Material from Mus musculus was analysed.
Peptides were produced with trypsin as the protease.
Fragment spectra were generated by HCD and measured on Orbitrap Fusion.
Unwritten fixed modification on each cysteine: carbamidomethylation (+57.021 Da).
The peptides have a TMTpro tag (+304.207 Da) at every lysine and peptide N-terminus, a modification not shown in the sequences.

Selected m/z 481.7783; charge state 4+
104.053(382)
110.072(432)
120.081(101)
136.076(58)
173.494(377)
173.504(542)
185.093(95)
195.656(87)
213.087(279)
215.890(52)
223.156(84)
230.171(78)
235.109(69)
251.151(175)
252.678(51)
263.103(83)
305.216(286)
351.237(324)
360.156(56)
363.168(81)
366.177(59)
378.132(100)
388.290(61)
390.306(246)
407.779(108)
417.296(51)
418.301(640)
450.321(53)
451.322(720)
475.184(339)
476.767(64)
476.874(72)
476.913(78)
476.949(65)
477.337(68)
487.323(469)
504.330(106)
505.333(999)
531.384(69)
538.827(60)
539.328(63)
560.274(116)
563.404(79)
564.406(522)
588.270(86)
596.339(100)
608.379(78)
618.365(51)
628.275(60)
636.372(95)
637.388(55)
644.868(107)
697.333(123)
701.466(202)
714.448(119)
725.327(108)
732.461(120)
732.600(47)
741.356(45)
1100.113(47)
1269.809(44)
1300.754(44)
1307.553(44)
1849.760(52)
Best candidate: ISMPDFDLHLK (confident)
PTMs: only the fixed ones
Chemical formula: C76[13C]14H144N16[15N]4O23S
Monoisotopic mass: 1923.0785 Da
Matched intensity: 72%
Backbone bonds with an ion: 9 of 10
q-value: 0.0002
Protein match: AHNAK nucleoprotein (Ahnak, E9Q616)
Precursor neutral mass: 1923.084 Da
Order not fixed by the main ion series: F6-D7
Fragment matches:
* 104.053 = Imm-M
* 110.072 = Imm-H
* 120.081 = Imm-F
* 185.093 = int PD-CO
* 213.087 = int PD
* 223.156 = int LH-CO
* 235.109 = int DF-CO
* 251.151 = int LH
* 263.103 = int DF
* 305.216 = intact tag
* 351.237 = y3(2+)
* 360.156 = int PDF
* 366.177 = int DLH
* 378.132 = int DFD
* 390.306 = a1
* 407.779 = y4(2+)
* 418.301 = b1
* 451.322 = y1
* 475.184 = int PDFD
* 477.337 = a2
* 487.323 = b2-H2O
* 505.333 = b2
* 538.827 = y6(2+)
* 539.328 = y6(2+) M+1
* 564.406 = y2
* 588.270 = int PDFDL
* 596.339 = y7(2+)
* 608.379 = a3
* 618.365 = b3-H2O
* 636.372 = b3
* 644.868 = y8(2+)
* 701.466 = y3
* 725.327 = int PDFDLH